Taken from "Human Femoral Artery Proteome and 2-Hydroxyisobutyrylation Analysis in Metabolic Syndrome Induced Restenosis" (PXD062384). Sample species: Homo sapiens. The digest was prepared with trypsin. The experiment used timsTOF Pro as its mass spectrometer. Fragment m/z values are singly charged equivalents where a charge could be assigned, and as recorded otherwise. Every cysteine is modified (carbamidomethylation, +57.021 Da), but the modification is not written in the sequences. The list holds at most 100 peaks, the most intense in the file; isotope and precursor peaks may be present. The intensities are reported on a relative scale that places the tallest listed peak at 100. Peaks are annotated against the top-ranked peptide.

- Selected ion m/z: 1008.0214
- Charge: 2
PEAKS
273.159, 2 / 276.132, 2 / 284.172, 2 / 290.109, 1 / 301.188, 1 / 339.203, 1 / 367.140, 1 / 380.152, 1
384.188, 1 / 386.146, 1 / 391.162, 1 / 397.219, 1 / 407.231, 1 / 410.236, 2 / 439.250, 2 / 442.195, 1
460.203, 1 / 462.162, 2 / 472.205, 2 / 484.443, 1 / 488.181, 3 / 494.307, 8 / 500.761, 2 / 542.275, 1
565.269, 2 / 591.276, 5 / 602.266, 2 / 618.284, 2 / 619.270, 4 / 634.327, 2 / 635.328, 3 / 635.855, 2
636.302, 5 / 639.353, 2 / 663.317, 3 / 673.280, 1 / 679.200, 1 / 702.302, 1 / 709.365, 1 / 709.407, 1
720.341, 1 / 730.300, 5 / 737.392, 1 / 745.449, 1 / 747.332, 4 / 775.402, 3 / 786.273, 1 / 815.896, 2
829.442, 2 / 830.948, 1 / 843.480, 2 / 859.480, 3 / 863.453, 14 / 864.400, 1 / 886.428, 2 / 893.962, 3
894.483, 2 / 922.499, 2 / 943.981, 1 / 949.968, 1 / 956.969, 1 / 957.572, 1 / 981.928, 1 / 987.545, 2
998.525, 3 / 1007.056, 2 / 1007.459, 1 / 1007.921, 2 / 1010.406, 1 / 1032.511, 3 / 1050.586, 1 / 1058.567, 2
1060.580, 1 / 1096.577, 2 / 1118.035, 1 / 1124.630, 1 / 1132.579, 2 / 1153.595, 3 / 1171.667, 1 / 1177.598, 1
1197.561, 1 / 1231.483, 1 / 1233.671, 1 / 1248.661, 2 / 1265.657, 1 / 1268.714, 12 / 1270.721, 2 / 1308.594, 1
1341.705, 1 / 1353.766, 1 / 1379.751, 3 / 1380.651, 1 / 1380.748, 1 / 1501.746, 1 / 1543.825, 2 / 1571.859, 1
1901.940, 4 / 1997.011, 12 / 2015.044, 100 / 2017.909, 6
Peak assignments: [(284.172, "y2"), (494.307, "y4"), (859.480, "y7"), (987.545, "y8"), (1058.567, "y9"), (1171.667, "y10"), (1268.714, "y11"), (1543.825, "y13"), (829.442, "y14²⁺"), (893.962, "y15²⁺"), (1901.940, "y16"), (472.205, "b4"), (619.270, "b5"), (747.332, "b6"), (1379.751, "y12-NH3"), (730.300, "b6-NH3"), (591.276, "a5"), (2015.044, "p"), (339.203, "QPI internal"), (391.162, "ENF internal"), (410.236, "QPIA internal"), (1380.748, "y12-NH3 M+1")]
Sequence: LDENFQPIAQDHLPLHK
Estimated confidence: confident, 99%
Mods: none
Monoisotopic mass: 2014.0272 Da
Mass error: +0.5 ppm
Protein: Peroxidasin homolog (PXDN, Q92626)
Taxon: Homo sapiens
Neutral mass: 2014.028 Da
Residues the ladder does not order: D11-L13, P14-L15, H16-K17